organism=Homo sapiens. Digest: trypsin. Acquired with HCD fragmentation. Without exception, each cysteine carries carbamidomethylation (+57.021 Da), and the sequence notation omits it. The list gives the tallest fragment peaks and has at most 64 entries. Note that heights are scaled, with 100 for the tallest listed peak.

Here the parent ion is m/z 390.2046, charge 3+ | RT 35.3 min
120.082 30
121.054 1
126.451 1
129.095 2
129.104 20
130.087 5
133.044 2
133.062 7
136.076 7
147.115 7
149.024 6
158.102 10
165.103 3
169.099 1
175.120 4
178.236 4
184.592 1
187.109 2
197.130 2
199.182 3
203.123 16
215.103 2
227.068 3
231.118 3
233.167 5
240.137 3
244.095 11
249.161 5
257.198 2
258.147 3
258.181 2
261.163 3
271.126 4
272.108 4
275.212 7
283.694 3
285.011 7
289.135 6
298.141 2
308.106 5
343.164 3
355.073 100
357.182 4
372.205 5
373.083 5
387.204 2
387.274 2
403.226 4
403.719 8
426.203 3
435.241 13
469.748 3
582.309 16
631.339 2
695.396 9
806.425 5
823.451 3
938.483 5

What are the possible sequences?
MVDQLFCKK
Confidence: almost certain

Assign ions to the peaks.
120.082 is immonium F, 129.104 is y1-18, 582.309 is y4, 203.123 is a2, 435.241 is y3, 695.396 is y5, 403.719 is y6-17^2+, 147.115 is y1, 275.212 is y2, 130.087 is y1-17, 938.483 is y7, 806.425 is y6-17, 357.182 is internal-DQL, 469.748 is y7^2+, 343.164 is internal-VDQ, 823.451 is y6, 231.118 is b2, 133.044 is immonium C(cam), 258.181 is y2-17, 257.198 is y2-18

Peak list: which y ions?
y1, y2, y3, y4, y5, y6 and y7.